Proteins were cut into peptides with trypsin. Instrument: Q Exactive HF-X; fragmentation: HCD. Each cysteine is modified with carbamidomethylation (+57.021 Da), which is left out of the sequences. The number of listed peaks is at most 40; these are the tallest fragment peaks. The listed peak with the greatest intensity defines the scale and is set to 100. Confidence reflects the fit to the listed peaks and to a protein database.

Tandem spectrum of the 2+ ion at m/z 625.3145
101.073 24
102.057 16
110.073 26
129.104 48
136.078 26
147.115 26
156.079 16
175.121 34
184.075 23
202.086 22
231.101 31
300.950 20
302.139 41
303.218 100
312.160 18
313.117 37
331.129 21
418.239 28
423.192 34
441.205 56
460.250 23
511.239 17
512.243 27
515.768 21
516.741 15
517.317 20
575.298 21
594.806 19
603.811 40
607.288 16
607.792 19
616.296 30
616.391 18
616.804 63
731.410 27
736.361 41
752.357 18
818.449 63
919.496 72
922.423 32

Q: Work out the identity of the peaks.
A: 175.121 y1 +R | 303.218 y2 +K | 517.317 y4 +VD | 616.391 y5 +V | 731.410 y6 +D | 818.449 y7 +S | 919.496 y8 +T | 460.250 y8++ | 575.298 y10++ +TE | 202.086 b2 +(carb)-GT | 331.129 b3 +E | 515.768 y9-H2O++ | 184.075 b2-H2O | 313.117 b3-H2O | 616.804 precursor-NH3++ | 231.101 int TE | 302.139 int SDV | 102.057 imm E

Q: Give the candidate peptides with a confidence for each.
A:
1) (carb)-GTETSDVVDKR (prob. 85%)